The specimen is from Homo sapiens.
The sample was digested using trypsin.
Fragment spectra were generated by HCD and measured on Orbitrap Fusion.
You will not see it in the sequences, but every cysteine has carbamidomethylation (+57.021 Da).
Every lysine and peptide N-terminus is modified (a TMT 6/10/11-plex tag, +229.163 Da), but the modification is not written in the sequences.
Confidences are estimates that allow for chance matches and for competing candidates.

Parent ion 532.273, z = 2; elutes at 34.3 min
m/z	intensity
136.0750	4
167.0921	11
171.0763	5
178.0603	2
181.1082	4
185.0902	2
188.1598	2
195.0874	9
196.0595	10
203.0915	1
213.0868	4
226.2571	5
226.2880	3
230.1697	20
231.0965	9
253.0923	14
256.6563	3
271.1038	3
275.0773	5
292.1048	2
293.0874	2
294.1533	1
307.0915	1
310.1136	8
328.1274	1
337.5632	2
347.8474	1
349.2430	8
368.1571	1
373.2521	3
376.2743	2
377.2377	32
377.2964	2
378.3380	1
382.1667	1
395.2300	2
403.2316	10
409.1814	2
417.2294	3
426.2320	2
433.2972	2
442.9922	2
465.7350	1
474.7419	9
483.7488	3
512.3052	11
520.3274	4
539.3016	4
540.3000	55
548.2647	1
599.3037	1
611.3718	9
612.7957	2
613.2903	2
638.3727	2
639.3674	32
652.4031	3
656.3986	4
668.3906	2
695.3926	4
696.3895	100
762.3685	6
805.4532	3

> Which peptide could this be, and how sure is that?
  FYVGHDP, 0.95

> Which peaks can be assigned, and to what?
136.0750 = immonium Y | 167.0921 = int. GH-CO | 195.0874 = int. GH | 213.0868 = y2-H2O | 230.1697 = tag ion | 231.0965 = y2 | 253.0923 = int. HD | 294.1533 = int. VGH | 310.1136 = int. GHD | 349.2430 = a1 | 368.1571 = y3 | 377.2377 = b1 | 409.1814 = int. VGHD | 417.2294 = b5^2 | 465.7350 = b6-H2O^2 | 474.7419 = b6^2 | 512.3052 = a2 | 540.3000 = b2 | 611.3718 = a3 | 639.3674 = b3 | 668.3906 = a4 | 696.3895 = b4

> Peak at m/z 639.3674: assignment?
What appears at m/z 639.3674 is b3, namely the first 3 residues (FYV), charge 1+.

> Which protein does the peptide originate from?
NADH dehydrogenase [ubiquinone] 1 alpha subcomplex subunit 6 (NDUFA6, P56556), residues 122 to 128.